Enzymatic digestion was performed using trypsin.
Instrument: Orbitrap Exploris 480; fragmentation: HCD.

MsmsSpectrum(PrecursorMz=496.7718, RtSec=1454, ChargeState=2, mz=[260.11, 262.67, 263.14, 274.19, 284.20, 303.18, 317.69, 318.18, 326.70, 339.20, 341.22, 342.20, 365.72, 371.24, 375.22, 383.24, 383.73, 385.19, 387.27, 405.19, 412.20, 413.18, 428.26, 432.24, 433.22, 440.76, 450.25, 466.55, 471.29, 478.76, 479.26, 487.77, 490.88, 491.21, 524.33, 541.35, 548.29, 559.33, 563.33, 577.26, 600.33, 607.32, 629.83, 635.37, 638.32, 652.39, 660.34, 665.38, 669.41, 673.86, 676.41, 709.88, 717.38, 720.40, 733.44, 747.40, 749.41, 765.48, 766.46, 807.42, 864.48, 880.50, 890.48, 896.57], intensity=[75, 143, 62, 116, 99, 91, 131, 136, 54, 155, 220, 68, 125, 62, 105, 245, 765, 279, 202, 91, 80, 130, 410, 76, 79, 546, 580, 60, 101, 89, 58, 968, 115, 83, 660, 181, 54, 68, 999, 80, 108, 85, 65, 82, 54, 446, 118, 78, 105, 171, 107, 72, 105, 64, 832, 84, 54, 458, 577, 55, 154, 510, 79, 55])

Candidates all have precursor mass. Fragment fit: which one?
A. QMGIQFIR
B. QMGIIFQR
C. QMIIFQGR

Option: B; peptide: QMGIIFQR. Matches among the b and y ions: 5 for A, 7 for B and 3 for C.

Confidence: high, 99%
Fragment assignments: 260.11 [b2]; 284.20 [internal GII]; 303.18 [y2]; 412.20 [b4-H2O]; 413.18 [b4-NH3]; 433.22 [y3-NH3]; 450.25 [y3]; 487.77 [prec-H2O 2+]; 563.33 [y4]; 676.41 [y5]; 733.44 [y6]; 864.48 [y7]